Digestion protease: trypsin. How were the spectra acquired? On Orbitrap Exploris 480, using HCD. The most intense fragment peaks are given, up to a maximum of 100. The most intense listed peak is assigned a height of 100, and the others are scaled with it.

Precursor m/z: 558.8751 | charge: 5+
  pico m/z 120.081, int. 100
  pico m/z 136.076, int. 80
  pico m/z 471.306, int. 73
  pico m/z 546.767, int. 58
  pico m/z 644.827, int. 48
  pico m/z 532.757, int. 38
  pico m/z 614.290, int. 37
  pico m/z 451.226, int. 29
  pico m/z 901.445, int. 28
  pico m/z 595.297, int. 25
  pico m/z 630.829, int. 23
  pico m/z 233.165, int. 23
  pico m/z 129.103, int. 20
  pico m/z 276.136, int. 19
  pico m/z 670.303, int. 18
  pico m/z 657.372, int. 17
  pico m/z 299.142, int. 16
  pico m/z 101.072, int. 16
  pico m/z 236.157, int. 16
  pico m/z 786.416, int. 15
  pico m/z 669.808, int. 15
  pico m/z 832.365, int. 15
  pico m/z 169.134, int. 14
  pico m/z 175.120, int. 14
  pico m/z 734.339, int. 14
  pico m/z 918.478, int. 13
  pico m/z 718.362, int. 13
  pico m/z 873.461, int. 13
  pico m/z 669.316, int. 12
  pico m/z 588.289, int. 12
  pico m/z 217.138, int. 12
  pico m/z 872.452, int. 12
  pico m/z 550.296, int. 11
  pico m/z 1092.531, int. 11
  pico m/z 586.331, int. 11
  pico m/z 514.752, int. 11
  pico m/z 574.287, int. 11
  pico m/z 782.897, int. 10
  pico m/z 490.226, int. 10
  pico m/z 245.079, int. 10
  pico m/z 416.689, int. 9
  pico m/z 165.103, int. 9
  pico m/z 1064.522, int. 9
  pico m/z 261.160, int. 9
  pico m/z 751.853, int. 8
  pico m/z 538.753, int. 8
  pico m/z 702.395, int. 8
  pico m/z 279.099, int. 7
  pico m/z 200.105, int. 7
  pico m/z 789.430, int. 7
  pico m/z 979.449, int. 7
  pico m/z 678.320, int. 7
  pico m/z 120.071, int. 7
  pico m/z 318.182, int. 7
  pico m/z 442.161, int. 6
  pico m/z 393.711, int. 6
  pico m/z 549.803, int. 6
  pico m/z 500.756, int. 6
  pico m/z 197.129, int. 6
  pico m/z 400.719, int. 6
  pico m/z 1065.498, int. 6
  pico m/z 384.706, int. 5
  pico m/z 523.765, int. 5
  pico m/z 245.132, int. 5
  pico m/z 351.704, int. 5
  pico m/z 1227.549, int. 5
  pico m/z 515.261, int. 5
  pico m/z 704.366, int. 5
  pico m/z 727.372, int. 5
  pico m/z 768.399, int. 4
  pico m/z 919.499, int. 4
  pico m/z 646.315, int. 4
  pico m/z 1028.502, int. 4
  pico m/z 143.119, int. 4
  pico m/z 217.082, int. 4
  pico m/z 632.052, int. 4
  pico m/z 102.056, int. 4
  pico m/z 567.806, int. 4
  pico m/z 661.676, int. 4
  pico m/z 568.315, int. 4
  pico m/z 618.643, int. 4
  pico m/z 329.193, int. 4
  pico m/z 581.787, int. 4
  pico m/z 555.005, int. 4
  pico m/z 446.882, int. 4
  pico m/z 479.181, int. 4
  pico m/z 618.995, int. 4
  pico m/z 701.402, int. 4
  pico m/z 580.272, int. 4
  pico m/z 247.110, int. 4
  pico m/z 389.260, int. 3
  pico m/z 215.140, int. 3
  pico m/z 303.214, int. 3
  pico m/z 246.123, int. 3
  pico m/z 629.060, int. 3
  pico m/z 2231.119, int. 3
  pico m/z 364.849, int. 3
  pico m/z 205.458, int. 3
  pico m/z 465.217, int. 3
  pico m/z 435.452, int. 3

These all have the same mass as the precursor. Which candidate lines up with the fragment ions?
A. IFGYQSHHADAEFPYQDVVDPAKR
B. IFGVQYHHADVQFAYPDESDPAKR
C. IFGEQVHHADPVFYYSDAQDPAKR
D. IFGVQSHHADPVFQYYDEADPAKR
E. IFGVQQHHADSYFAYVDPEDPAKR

The answer is D, IFGVQSHHADPVFQYYDEADPAKR. b and y ions that find a matching peak: 9 for A, 7 for B, 8 for C, 24 for D and 8 for E.

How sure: 99%
Peak identities: 101.072: Imm-Q; 102.056: Imm-E; 120.081: Imm-F; 136.076: Imm-Y; 169.134: int(PV-CO); 175.120: y1; 197.129: int(PV); 217.082: int(DE-CO); 233.165: a2; 236.157: y4(2+); 245.079: int(DE); 261.160: b2; 276.136: int(FQ); 279.099: int(YD); 303.214: y2; 318.182: b3; 329.193: y6(2+); 364.849: b10(3+); 384.706: y7-H2O(2+); 393.711: y7(2+); 442.161: int(YYD); 451.226: y8(2+); 471.306: y4; 479.181: int(YDEA); 532.757: y9(2+); 546.767: b10(2+); 568.315: y5-H2O; 586.331: y5; 595.297: b11(2+); 614.290: y10(2+); 644.827: b12(2+); 657.372: y6; 669.316: y11-H2O(2+); 669.808: y11-NH3(2+); 678.320: y11(2+); 718.362: b13(2+); 751.853: y12(2+); 768.399: y7-H2O; 786.416: y7; 901.445: y8; 1064.522: y9; 1092.531: b10